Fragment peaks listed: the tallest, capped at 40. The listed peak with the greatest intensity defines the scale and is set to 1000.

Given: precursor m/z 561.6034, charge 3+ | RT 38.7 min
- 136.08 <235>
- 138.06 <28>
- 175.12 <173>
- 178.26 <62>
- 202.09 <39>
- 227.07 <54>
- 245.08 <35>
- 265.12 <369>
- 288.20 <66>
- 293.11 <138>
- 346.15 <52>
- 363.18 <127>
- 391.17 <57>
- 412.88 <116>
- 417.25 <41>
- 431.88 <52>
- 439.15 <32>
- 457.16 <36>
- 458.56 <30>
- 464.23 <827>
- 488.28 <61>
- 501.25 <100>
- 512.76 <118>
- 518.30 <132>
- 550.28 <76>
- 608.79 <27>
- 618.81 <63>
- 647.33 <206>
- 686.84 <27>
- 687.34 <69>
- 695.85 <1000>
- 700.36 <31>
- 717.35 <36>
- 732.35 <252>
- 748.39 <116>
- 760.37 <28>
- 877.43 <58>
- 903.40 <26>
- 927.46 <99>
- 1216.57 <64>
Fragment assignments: 175.12: y1 +R, 488.28: y4 +VVD, 700.36: y6 +PD, 550.28: y9^2+ +NER, 618.81: y10^2+ +H, 647.33: y11^2+ +G, 431.88: y11^3+, 695.85: y12^2+ +P, 464.23: y12^3+, 760.37: y13^2+ +E, 293.11: b2 +YE, 686.84: y12-H2O^2+, 687.34: y12-NH3^2+, 265.12: a2, 136.08: imm(Y)
Suggested sequence: YEPGHNERPDVVDR
Assignment confidence: almost certain
Mods: none; Formula: C71H107N23O25; Share of listed intensity explained: 65%; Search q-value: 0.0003; Taxon: Rhizobium etli; Order not shown by the fragments: N6-R8, P9-D10, V11-D13
Probably mixed in: EDETETEIR/2 at m/z 561.25, with 245.08: b2, 288.20: y2, 417.25: y3, 518.30: y4, 748.39: y6, 877.43: y7

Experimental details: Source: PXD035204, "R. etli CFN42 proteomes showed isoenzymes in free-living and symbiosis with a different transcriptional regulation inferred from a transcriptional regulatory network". The biological source of the sample is Rhizobium etli CFN 42. Experimental condition: strain: CFN42; material: bacteroids from root nodules; setting: symbiosis with Phaseolus vulgaris; time: 18 days post-inoculation. Protease: trypsin. Note that the data were acquired on LTQ with HCD fragmentation.